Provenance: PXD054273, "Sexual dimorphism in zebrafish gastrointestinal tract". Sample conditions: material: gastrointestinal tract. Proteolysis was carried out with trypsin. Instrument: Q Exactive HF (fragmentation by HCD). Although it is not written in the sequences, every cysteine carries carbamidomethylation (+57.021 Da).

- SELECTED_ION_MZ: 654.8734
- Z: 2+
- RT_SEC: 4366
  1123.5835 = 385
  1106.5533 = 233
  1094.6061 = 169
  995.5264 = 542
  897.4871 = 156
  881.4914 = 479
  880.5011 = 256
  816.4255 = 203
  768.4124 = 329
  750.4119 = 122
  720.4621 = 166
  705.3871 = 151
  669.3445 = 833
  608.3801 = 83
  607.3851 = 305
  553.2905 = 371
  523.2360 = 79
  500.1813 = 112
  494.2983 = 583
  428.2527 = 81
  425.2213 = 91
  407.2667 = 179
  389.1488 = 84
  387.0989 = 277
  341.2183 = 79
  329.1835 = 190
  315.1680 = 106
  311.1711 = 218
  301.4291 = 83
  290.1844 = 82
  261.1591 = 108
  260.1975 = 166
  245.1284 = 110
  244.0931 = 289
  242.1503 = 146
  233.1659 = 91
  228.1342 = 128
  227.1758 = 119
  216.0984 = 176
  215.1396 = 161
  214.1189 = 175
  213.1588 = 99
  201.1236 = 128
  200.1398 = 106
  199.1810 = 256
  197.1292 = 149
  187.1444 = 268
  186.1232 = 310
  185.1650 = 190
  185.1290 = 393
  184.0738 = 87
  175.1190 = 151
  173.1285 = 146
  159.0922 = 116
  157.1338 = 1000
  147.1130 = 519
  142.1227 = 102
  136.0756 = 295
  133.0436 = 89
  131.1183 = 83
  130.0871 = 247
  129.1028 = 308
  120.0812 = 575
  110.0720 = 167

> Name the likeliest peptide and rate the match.
1) ITNVIVPFMFK, probability 99%

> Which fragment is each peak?
147.1130 -> y1+, 425.2213 -> y3+, 669.3445 -> y5+, 768.4124 -> y6+, 881.4914 -> y7+, 1094.6061 -> y9+, 215.1396 -> b2+, 329.1835 -> b3+, 428.2527 -> b4+, 129.1028 -> y1-H2O+, 130.0871 -> y1-NH3+, 197.1292 -> b2-H2O+, 311.1711 -> b3-H2O+, 187.1444 -> a2+, 315.1680 -> int. TNV, 523.2360 -> int. PFMF, 120.0812 -> F immonium
Likely also present: ALQDCLLSFIK, charge 2, m/z 654.36; its peaks: 185.1290 -> b2+, 260.1975 -> y2+, 407.2667 -> y3+, 494.2983 -> y4+, 607.3851 -> y5+, 720.4621 -> y6+, 880.5011 -> y7+, 995.5264 -> y8+, 1123.5835 -> y9+